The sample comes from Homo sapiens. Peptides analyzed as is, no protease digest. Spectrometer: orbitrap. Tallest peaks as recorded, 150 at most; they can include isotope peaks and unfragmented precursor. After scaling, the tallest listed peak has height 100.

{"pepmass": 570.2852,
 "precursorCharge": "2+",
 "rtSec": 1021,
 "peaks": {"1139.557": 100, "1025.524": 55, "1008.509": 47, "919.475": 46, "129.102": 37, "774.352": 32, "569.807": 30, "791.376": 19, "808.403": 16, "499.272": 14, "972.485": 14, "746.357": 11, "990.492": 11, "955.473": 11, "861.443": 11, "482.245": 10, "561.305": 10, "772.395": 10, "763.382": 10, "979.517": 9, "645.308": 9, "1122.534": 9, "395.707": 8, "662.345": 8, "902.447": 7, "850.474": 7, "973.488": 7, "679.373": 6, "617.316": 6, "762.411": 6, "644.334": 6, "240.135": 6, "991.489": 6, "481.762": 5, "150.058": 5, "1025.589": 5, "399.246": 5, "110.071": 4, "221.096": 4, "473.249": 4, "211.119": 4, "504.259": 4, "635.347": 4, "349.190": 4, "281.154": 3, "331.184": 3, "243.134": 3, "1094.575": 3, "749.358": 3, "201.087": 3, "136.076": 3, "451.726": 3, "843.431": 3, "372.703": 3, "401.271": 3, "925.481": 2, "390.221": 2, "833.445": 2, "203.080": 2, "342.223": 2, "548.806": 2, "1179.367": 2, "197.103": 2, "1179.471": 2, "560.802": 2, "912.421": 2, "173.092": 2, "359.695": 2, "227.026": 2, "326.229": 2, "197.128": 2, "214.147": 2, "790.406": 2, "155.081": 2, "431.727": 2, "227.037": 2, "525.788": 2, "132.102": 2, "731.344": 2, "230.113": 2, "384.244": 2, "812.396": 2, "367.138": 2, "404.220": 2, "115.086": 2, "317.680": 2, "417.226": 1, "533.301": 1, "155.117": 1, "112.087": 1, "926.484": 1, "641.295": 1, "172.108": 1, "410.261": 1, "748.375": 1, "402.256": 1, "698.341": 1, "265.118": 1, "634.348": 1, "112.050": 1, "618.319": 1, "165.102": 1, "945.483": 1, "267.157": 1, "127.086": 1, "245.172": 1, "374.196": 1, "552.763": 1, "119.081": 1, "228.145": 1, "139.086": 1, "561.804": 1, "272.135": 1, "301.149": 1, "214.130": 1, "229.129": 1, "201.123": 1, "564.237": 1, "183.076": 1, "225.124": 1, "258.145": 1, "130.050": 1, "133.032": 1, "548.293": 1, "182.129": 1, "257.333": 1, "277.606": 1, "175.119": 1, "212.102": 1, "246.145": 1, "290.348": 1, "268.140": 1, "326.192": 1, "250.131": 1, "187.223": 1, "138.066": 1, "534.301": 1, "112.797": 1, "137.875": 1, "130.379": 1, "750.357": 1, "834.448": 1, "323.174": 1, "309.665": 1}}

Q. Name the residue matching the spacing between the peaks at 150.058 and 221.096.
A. Delta = 71.038; match: alanine (A) (residue mass 71.037).

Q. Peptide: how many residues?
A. 9 residues long.

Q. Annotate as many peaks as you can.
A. 1139.557: precursor; 919.475: b7; 774.352: b6-NH3; 791.376: b6; 499.272: b4; 972.485: b8-H2O; 482.245: b4-NH3; 763.382: a6; 645.308: b5-NH3; 662.345: b5; 902.447: b7-NH3; 973.488: b8-H2O isotope; 644.334: b5-H2O; 150.058: y1; 221.096: y2; 211.119: b2-NH3; 349.190: y3; 136.076: immonium Y; 451.726: b7-NH3^2+; 912.421: y7; 384.244: b3; 112.087: immonium R-NH3; 641.295: y5; 228.145: b2; 564.237: int. RDYE

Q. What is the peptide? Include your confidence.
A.
1. ARRDYEKAM: secure, 99%

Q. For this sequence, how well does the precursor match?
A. Calculation gives m/z 570.2849, hence an error of +0.5 ppm.

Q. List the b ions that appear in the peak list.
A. b2, b3, b4, b5, b6 and b7.

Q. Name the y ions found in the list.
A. y1, y2, y3, y5 and y7.

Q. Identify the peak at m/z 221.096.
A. The ion observed at m/z 221.096 is y2. It represents the last 2 residues (AM), charge 1+.